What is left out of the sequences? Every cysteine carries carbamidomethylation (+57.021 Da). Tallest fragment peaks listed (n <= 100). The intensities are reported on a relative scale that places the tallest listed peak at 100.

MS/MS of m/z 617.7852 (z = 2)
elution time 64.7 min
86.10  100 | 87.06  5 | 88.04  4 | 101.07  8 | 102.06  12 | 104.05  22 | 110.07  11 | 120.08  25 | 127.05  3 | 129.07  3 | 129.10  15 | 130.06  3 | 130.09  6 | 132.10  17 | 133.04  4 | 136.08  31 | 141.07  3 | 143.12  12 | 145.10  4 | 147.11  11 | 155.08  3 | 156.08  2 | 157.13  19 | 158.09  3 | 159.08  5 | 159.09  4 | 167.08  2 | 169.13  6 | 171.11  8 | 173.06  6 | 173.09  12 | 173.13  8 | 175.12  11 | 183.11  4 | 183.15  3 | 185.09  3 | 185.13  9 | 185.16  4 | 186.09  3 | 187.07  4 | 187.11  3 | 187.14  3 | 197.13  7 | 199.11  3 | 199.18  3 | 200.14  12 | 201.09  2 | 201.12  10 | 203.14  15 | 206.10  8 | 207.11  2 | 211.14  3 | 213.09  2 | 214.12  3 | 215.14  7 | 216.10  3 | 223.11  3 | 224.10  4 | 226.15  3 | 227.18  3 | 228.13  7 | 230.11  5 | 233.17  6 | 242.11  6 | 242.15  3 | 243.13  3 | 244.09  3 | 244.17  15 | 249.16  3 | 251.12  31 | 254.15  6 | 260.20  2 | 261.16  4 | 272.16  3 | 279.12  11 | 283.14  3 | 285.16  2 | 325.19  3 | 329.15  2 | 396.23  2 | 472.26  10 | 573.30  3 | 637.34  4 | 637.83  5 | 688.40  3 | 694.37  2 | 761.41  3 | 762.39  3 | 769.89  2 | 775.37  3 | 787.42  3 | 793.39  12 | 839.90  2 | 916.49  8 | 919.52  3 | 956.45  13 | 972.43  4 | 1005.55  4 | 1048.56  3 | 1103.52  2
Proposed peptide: MFYGYTPMPK
Conf.: secure, 99%
Modifications: none | Calculated mass: 1233.5562 Da | Mass error: -0.3 ppm | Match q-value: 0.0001 | Species: Giardia intestinalis | Observed mass: 1233.556 Da | Stretches of unproven order: G4-Y5, P7-M8
Marked peaks: immonium M 104.05, immonium F 120.08, y(1)-H2O 129.10, y(1)-NH3 130.09, immonium Y 136.08, y(1) 147.11, y(2)-H2O 226.15, y(2) 244.17, a(2) 251.12, b(2) 279.12, y(4) 472.26, y(5) 573.30, y(7) 793.39, y(8) 956.45, y(9) 1103.52

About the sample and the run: Sample source (organism): Giardia lamblia ATCC 50803. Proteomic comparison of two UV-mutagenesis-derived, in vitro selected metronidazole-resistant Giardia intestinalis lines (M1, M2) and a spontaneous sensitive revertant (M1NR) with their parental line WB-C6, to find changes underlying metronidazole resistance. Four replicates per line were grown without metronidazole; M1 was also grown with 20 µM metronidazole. Sample details: material: trophozoite cells; medium: TYI-S-33; strain: WB-C6; genotype: parental, metronidazole sensitive. The enzyme used for digestion was trypsin. These are HCD spectra acquired on Q Exactive Plus.